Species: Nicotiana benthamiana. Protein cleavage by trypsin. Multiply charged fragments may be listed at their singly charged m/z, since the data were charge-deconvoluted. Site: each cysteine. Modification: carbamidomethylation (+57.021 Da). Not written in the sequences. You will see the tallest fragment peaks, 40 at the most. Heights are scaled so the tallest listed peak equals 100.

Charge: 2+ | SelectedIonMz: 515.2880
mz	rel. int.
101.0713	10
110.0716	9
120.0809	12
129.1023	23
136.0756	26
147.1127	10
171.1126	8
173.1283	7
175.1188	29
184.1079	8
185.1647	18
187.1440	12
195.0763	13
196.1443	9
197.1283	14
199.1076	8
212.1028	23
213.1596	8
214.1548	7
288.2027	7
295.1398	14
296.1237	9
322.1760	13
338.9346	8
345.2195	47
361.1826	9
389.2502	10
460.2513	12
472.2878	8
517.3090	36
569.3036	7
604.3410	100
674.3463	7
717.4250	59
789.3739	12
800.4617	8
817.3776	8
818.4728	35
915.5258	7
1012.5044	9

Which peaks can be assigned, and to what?
175.1188 -> y1 +R | 389.2502 -> y3 +LT | 517.3090 -> y5 +GA | 604.3410 -> y6 +S | 717.4250 -> y7 +L | 818.4728 -> y8 +T | 915.5258 -> y9 +P | 212.1028 -> b2 +NP | 800.4617 -> y8-H2O | 195.0763 -> b2-NH3 | 295.1398 -> b3-H2O | 296.1237 -> b3-NH3 | 184.1079 -> a2 | 171.1126 -> int. PT-CO | 199.1076 -> int. PT

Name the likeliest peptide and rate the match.
1. NPTLSGALTR (0.99)

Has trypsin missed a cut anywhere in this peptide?
No missed cleavages.

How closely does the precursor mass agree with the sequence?
0.0 ppm, based on a calculated m/z of 515.2880.